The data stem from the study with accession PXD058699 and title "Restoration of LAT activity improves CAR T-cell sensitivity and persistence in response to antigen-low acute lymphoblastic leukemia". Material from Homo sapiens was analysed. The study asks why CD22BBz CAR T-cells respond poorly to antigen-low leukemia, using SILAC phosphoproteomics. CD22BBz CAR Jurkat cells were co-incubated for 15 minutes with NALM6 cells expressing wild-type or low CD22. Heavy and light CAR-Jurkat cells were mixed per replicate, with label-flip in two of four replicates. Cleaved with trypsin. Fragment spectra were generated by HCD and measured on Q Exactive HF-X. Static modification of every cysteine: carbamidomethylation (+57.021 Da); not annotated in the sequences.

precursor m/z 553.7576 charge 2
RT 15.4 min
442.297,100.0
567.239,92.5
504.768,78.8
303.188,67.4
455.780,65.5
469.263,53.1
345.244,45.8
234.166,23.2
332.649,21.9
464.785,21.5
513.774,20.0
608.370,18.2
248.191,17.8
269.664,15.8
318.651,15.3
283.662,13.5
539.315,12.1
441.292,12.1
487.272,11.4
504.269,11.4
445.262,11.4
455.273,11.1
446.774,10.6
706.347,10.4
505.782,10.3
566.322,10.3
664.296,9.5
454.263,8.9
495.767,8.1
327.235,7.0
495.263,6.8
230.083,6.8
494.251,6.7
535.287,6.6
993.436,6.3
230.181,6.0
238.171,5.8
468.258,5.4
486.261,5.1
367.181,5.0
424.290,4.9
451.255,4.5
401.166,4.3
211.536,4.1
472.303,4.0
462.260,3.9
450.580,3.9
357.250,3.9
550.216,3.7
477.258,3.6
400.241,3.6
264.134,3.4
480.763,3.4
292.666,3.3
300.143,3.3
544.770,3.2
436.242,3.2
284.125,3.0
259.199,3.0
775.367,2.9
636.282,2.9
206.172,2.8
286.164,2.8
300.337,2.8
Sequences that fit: {"R[Label:13C(6)]AS[Phospho]PS[Phospho]PPPK[Label:2H(4)]": "99%"}
Modified residues: a heavy SILAC label on R1, phosphorylation on S3, phosphorylation on S5 and a SILAC label on K9; Chemical formula: C35[13C]6H67[2H]4N13O18P2; Monoisotopic mass: 1105.4968 Da; Precursor error: +3.5 ppm; Intensity explained: 54%; From protein: Serine/arginine repetitive matrix protein 1 (SRRM1, Q8IYB3); Position in protein: 624-632; Protein's organism: Homo sapiens
What each peak is: {"a2": 206.172, "y2-H2O": 230.181, "b2": 234.166, "y2": 248.191, "b5-H3PO4++": 284.125, "b3-H3PO4": 303.188, "y3-H2O": 327.235, "b6-H3PO4++": 332.649, "y3": 345.244, "b4-H3PO4": 400.241, "b3": 401.166, "y4-H2O": 424.290, "y4": 442.297, "precursor-H3PO4++": 504.768, "b5-H3PO4": 567.239, "y6-H3PO4": 608.370, "b6-H3PO4": 664.296, "y6": 706.347, "y7-H3PO4": 775.367}